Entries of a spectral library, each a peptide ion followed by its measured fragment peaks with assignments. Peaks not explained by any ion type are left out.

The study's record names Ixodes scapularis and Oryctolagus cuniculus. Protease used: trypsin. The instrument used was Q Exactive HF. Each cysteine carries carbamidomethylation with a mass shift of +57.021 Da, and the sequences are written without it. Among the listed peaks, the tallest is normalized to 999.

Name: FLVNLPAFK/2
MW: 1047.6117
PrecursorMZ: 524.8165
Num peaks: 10
84.082 80 imm K-17
86.097 609 imm L/I
120.082 999 imm F
129.103 67 y1-18
147.114 72 y1
233.167 869 a2
261.161 274 b2
462.273 194 y4
689.403 57 y6
788.469 50 y7
How sure: 0.99

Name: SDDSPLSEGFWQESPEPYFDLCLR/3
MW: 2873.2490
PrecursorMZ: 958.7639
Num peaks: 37
199.109 106 int(PE-28)
203.068 129 b2
227.104 194 int(PE)
233.130 177 int(PY-28)
258.109 51 int(QE)
261.125 101 int(PY)
280.167 51 int(SPL-18)
298.177 34 int(SPL)
314.138 54 int(ESP)
315.144 84 int(WQ)
318.096 72 b3
387.115 61 b4-18
405.127 112 b4
413.206 42 int(DSPL)
444.187 62 int(WQE)
448.237 110 y3
523.221 50 int(PYFD)
542.274 295 y8^2+
561.321 286 y4
597.256 96 b6-18
615.265 83 b6
646.314 38 y10-18^2+
655.315 70 y10^2+
676.349 210 y5
684.290 36 b7-18
813.331 58 b8-18
818.385 48 y13-18^2+
823.419 409 y6
831.338 55 b8
986.481 158 y7
1017.428 38 b10-18
1035.439 47 b10
1083.537 999 y8
1194.582 41 y9-18
1212.570 68 y9
1309.635 449 y10
1396.669 141 y11
How sure: 0.99

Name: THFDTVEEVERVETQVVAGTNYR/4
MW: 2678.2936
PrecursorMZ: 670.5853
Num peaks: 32
201.125 88 int(TV)
228.136 35 int(QV)
229.118 56 int(VE)
230.115 41 int(TQ)
239.115 271 b2
296.647 35 y5-18^2+
332.167 43 y6-18^2+
338.186 36 y2
386.185 89 b3
452.230 50 y3
501.214 45 b4
553.277 89 y4
584.245 36 b5-18
592.290 85 y5-18
602.260 63 b5
610.299 746 y5
663.327 135 y6-18
681.336 999 y6
701.330 116 b6
721.855 86 b12^2+
743.371 53 b20^3+
762.390 70 y7-18
780.406 386 y7
786.375 193 b13^2+
827.896 143 b14-18^2+
830.372 54 b7
836.902 145 b14^2+
879.473 90 y8
891.927 184 b15-18^2+
900.931 329 b15^2+
950.467 118 b16^2+
959.414 84 b8
How sure: 0.99

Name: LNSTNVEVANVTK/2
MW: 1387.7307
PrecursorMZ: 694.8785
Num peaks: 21
102.056 156 imm E
129.103 999 y1-18
130.087 352 y1-17
147.114 431 y1
200.139 81 a2
211.109 242 b2-17
228.136 460 b2
248.162 283 y2
297.157 145 b3-18
315.168 155 b3
347.229 143 y3
461.276 243 y4
532.314 365 y5
631.375 236 y6
742.408 77 y7-18
760.427 646 y7
859.497 323 y8
973.544 282 y9
1074.576 86 y10
1161.612 77 y11
1162.623 79 y11 isotope
How sure: 0.99

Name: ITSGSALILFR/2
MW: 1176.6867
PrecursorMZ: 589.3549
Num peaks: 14
86.097 999 imm L/I
120.082 315 imm F
175.120 122 y1
187.145 346 a2
197.130 129 b2-18
215.140 178 b2
284.163 30 b3-18
322.189 60 y2
435.275 121 y3
548.358 115 y4
661.446 31 y5
732.475 22 y6
876.535 64 y8
963.565 93 y9
How sure: 0.99